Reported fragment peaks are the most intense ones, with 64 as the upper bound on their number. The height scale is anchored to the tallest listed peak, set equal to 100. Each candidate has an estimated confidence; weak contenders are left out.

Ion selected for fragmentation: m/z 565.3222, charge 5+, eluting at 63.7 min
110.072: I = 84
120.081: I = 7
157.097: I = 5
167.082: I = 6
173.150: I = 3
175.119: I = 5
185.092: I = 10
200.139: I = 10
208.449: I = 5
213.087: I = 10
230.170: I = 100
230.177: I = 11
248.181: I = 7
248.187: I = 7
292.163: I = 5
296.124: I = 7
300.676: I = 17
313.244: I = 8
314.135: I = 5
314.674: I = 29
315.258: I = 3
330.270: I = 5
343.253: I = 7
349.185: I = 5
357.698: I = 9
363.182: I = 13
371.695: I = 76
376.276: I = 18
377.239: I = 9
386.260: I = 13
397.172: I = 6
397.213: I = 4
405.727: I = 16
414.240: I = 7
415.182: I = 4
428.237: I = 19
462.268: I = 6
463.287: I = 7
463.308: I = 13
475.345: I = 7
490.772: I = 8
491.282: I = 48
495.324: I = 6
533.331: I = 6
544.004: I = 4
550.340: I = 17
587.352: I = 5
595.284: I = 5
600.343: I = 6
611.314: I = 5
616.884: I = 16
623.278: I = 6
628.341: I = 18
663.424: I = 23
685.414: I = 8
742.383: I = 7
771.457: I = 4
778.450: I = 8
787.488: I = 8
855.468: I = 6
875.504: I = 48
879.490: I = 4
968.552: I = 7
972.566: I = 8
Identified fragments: 110.072: immonium H; 120.081: immonium F; 157.097: internal PS-CO; 167.082: internal PS-H2O; 185.092: internal PS; 213.087: internal PD; 230.170: whole tag; 296.124: internal PSE-H2O; 314.135: internal PSE; 314.674: b3++; 363.182: b4-NH3++; 371.695: b4++; 376.276: y1+; 377.239: b1+; 415.182: internal PSET; 428.237: b5++; 463.287: a2+; 463.308: y2+; 491.282: b2+; 495.324: internal HK[TMT6plex]; 550.340: y3+; 600.343: a3+; 611.314: b3-NH3+; 616.884: y7++; 623.278: internal PSETAH; 628.341: b3+; 663.424: y4+; 685.414: y8++; 742.383: b4+; 771.457: y10++; 778.450: y5+; 855.468: b5+; 875.504: y6+; 879.490: y12++; 968.552: b6+
Possible peptides:
1) [TMT6plex]-FNHNLLPSETAHK[TMT6plex]PDLSSK[TMT6plex] | very strong, 99%
Formula: C118[13C]12H207N30[15N]3O36
Theoretical neutral mass: 2821.5695 Da
Mass error: +1.8 ppm
Observed mass: 2821.575 Da
Stretches of unproven order: S8-E9, T10-A11

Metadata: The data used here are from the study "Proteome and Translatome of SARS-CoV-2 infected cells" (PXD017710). Organism of origin: Homo sapiens. Proteins were digested with trypsin. MS/MS on Q Exactive HF, fragmentation by HCD.